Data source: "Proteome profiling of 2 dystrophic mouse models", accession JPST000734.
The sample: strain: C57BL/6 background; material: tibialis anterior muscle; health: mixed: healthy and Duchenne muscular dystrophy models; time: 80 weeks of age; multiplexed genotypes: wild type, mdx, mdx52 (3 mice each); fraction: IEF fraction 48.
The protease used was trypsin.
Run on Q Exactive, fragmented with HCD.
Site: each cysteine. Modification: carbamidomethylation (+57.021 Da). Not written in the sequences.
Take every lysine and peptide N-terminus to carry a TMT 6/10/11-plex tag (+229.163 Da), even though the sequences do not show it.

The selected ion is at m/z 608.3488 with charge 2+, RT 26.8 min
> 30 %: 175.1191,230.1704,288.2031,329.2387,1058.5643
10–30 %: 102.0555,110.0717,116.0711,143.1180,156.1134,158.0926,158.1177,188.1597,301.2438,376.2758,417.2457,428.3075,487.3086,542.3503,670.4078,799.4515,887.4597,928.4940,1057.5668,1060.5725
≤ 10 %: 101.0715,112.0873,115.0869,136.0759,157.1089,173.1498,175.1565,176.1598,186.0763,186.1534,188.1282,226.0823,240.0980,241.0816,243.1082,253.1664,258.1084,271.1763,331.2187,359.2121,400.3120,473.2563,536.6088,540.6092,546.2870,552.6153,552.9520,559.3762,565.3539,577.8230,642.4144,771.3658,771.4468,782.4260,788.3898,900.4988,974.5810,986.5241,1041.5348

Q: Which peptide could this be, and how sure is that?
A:
#1 VVNQEELR [near certain, 99%]

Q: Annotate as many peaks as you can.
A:
y1: 175.1191
y2: 288.2031
y3: 417.2457
y4: 546.2870
y6: 788.3898
y7: 887.4597
b1: 329.2387
b2: 428.3075
b3: 542.3503
b4: 670.4078
b5: 799.4515
b6: 928.4940
y1-H2O: 157.1089
y1-NH3: 158.0926
y2-NH3: 271.1763
y6-NH3: 771.3658
b5-NH3: 782.4260
a1: 301.2438
a2: 400.3120
a4: 642.4144
a6: 900.4988
QE-H2O internal: 240.0980
NQ internal: 243.1082
QE internal: 258.1084
imm(Q): 101.0715
imm(E): 102.0555
imm(R-NH3): 112.0873
tag ion: 230.1704